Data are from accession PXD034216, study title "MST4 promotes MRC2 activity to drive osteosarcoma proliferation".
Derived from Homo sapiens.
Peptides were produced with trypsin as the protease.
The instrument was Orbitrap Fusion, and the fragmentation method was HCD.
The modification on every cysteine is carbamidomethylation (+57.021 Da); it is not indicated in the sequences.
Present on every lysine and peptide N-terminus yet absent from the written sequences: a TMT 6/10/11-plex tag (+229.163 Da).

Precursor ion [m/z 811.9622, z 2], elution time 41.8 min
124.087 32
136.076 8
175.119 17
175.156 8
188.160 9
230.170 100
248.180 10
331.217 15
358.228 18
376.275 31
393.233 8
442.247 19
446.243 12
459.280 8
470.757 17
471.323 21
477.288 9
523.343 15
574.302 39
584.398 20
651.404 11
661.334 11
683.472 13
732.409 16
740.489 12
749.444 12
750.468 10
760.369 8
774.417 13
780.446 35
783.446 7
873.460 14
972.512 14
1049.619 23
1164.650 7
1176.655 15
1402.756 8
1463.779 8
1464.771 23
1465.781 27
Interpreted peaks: 376.275 is y(1); 523.343 is y(2); 651.404 is y(3); 750.468 is y(4); 1049.619 is y(7); 1164.650 is y(8); 331.217 is b(1); 459.280 is b(2); 574.302 is b(3); 760.369 is b(5); 873.460 is b(6); 972.512 is b(7); 442.247 is b(2)-NH3; 230.170 is whole tag
Possible sequences:
1. TQN[Deamidated]GEIVQFK [very high]
Modifications: deamidation on N3; Precursor mass error: +1.1 ppm; Bonds covered: 8 of 9; Precursor neutral mass: 1621.910 Da